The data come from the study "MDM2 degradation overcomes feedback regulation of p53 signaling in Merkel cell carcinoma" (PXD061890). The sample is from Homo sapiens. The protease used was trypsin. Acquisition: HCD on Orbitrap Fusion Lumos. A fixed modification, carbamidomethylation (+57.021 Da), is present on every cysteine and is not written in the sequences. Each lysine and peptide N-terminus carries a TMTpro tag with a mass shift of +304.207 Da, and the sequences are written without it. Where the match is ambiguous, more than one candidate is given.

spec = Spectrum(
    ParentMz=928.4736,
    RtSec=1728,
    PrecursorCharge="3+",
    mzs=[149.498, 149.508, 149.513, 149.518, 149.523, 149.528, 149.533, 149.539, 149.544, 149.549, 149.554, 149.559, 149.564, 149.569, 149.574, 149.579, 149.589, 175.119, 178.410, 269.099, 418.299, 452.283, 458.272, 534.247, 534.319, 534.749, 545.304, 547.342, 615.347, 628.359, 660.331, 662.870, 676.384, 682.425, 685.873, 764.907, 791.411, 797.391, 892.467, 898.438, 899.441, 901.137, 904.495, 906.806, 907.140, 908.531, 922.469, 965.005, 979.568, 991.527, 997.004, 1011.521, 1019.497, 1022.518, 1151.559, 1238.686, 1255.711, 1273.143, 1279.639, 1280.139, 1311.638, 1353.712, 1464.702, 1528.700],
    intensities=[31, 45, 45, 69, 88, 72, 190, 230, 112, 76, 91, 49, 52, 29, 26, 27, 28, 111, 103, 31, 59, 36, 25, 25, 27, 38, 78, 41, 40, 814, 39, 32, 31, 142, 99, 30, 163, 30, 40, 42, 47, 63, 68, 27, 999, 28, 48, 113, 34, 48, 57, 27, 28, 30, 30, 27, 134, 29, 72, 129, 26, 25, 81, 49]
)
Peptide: LEEDISSSM[+15.9949]TN[+0.9840]STAASRPPVTLR
Est. probability: 0.99
Modifications: oxidation on M9 and deamidation on N11
Calculated monoisotopic mass: 2782.3979 Da
Mass error: +0.4 ppm
Explained intensity: 58%
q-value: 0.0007
Source protein: Poly(rC)-binding protein 2 (PCBP2, Q15366)
Protein's organism: Homo sapiens
Measured neutral mass: 2782.399 Da
Assignments: 175.119 is y1 | 418.299 is b1 | 534.319 is y10++ | 547.342 is b2 | 628.359 is y12++ | 676.384 is b3 | 682.425 is y6 | 685.873 is y13++ | 791.411 is b4 | 904.495 is b5 | 907.140 is precursor-CH4SO+++ | 908.531 is y8-NH3 | 922.469 is precursor-H2O+++ | 965.005 is y19-CH4SO++ | 979.568 is y9-NH3 | 991.527 is b6 | 997.004 is y19++ | 1238.686 is y12-NH3 | 1255.711 is y12 | 1353.712 is y13-NH3 | 1464.702 is b11-CH4SO | 1528.700 is b11